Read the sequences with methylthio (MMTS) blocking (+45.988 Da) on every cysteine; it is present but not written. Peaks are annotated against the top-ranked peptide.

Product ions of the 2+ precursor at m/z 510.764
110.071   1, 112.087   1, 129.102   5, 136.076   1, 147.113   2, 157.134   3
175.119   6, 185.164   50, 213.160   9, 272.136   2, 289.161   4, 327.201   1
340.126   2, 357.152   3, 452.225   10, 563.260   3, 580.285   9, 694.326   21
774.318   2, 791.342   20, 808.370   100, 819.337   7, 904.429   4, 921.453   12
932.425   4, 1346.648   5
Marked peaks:
175.119 y1 +R
289.161 y2 +N
452.225 y3 +Y
580.285 y4 +Q
694.326 y5 +N
808.370 y6 +N
921.453 y7 +I
213.160 b2 +VI
327.201 b3 +N
272.136 y2-NH3
563.260 y4-NH3
791.342 y6-NH3
904.429 y7-NH3
185.164 a2
357.152 internal NNQ
112.087 immonium R-NH3
136.076 immonium Y
Candidates:
- VINNQYNR (prob. 0.70)
- VLNNQYNR (prob. 0.30)

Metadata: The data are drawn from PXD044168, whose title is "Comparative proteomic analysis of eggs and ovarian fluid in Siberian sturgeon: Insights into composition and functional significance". The sample was obtained from Acipenser baerii. The protein sample was treated with trypsin for digestion. For these measurements the instrument was Orbitrap Exploris 480.